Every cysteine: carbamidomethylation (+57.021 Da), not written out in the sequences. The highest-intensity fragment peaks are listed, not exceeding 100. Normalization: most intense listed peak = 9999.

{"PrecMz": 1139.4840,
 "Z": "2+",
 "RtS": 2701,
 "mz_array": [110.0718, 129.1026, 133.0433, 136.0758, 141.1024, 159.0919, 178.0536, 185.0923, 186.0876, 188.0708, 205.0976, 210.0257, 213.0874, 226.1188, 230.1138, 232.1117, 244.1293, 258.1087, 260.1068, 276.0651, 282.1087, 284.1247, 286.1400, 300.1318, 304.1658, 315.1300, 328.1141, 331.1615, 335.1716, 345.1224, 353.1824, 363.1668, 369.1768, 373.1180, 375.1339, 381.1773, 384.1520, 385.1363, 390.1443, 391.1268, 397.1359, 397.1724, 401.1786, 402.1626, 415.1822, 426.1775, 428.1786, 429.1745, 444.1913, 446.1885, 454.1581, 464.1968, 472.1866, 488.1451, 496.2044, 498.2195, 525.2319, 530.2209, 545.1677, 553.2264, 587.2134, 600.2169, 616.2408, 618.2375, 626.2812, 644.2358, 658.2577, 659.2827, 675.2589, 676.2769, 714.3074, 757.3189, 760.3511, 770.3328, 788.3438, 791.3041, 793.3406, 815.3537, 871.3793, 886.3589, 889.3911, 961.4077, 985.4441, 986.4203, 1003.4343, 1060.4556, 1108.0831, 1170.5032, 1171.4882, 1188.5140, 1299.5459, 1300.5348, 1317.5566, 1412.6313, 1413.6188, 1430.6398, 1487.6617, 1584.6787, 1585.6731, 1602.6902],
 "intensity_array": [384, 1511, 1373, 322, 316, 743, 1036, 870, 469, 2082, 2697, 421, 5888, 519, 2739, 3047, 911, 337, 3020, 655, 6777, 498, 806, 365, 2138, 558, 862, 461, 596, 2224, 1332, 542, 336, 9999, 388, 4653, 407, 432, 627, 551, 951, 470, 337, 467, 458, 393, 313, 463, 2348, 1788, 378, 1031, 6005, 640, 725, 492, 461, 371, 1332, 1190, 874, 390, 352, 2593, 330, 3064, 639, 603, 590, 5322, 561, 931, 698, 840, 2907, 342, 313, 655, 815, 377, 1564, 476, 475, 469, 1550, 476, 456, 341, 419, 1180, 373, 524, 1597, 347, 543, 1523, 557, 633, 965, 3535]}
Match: KDSDGDGLTNGQELGDPDCVW
Estimated probability: 75%
Next best: KDSDGDGITNGQELGDPDCVW (25%)
Mass alone cannot separate the I and L versions.
Peak identities (best match): y1 at 205.10, y2 at 304.17, y3 at 464.20, y5 at 676.28, y6 at 791.30, y8 at 961.41, b2 at 244.13, b3 at 331.16, b4 at 446.19, b6 at 618.24, b7 at 675.26, b8 at 788.34, b9 at 889.39, b10 at 1003.43, b11 at 1060.46, b12 at 1188.51, b13 at 1317.56, b13++ at 659.28, b14 at 1430.64, b15 at 1487.66, b16 at 1602.69, b2-H2O at 226.12, b4-H2O at 428.18, b8-H2O at 770.33, b9-H2O at 871.38, b12-H2O at 1170.50, b12-NH3 at 1171.49, b13-H2O at 1299.55, b13-NH3 at 1300.53, b14-H2O at 1412.63, b14-NH3 at 1413.62, b16-H2O at 1584.68, b16-NH3 at 1585.67, b16-NH3++ at 793.34, a8 at 760.35, int. DGL at 286.14, int. NGQ at 300.13, int. GQE at 315.13, int. DPD at 328.11, int. PDC at 373.12, int. DCV at 375.13, int. GDPD at 385.14, int. TNGQ at 401.18, int. ELGD at 415.18, int. NGQE at 429.17, int. PDCV at 472.19, int. DPDC at 488.15, imm. C(cam) at 133.04, imm. W at 159.09

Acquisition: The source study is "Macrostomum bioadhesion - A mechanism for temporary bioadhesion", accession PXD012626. In terms of species, the sample is from Macrostomum lignano. The sample: strain: DV1; material: tail tissue; extract: deglycosylated. Digestion: Lys-N. Recorded with HCD fragmentation (instrument: Q Exactive).